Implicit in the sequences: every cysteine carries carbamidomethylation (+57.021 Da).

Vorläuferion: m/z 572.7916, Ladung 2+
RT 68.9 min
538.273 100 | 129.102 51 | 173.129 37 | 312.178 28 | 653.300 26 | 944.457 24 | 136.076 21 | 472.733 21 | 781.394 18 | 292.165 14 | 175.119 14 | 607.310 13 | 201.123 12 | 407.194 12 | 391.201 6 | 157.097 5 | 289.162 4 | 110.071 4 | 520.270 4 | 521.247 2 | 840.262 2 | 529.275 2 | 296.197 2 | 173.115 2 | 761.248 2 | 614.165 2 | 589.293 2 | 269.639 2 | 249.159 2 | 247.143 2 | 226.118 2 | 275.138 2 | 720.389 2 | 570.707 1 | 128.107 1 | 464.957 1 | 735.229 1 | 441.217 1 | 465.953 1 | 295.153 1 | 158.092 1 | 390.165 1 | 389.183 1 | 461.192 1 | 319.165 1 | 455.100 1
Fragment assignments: {"y4": 538.273, "a2": 173.129, "y2": 312.178, "y5": 653.300, "y7": 944.457, "Y immonium": 136.076, "y7²⁺": 472.733, "y6": 781.394, "internal YK": 292.165, "y1": 175.119, "b5": 607.310, "b2": 201.123, "internal YKD": 407.194, "y6²⁺": 391.201, "H immonium": 110.071, "y4-NH3": 521.247, "y8²⁺": 529.275, "b5-H2O": 589.293, "y4²⁺": 269.639, "y3": 441.217, "y2-NH3": 295.153, "y1-NH3": 158.092}
Possible peptides:
- SIYKDPEHR (prob. 99%)
Modified residues: none | Formula: C50H77N15O16 | Intensity explained: 79% | Bond coverage: 8 of 8 | Source protein: Uronyl 2-sulfotransferase (UST, Q9Y2C2) | Protein's organism: Homo sapiens | Precursor neutral mass: 1143.569 Da

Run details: The biological source of the sample is Homo sapiens. Precursors were fragmented using HCD.